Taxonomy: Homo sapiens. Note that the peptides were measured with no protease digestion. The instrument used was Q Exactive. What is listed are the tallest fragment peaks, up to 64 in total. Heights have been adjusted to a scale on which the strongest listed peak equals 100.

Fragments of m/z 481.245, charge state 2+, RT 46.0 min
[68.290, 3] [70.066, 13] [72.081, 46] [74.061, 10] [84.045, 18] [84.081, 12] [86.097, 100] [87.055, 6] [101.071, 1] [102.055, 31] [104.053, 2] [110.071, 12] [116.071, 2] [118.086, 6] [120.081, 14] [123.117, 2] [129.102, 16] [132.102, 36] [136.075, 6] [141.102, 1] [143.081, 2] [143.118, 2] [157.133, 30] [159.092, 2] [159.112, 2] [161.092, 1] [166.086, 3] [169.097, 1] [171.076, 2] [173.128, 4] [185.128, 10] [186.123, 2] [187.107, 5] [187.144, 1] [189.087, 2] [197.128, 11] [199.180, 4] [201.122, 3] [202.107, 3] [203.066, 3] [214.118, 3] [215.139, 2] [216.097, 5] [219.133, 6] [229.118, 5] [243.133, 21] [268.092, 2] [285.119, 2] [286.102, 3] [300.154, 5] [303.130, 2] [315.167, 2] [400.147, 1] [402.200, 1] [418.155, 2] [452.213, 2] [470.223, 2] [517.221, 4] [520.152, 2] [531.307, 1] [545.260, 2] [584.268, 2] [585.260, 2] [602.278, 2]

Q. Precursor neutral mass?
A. Neutral mass: 960.475 Da; formula: (m/z − 1.00728) × 2.

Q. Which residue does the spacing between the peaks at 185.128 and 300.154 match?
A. The gap equals 115.026 and corresponds to aspartate (D), which has a residue mass of 115.027.

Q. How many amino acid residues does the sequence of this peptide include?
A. It has 9 residues.

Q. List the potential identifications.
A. ALDSTNVEL, probable, 85%; else another sequence or form, outside chance, 15%

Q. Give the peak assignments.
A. 72.081 = imm V, 74.061 = imm T, 84.045 = imm E-18, 86.097 = imm L/I, 87.055 = imm N, 102.055 = imm E, 132.102 = y1, 157.133 = a2, 161.092 = int ST-28, 171.076 = int ST-18, 185.128 = b2, 186.123 = int NV-28, 189.087 = int ST, 201.122 = int LD-28, 203.066 = int DS, 214.118 = int NV, 216.097 = int TN, 229.118 = int LD, 243.133 = y2-18, 285.119 = int STN-18, 300.154 = b3, 303.130 = int STN, 315.167 = int TNV, 402.200 = int STNV, 418.155 = int DSTN, 470.223 = b5-18, 584.268 = b6-18, 585.260 = b6-17, 602.278 = b6

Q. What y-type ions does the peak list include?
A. y1.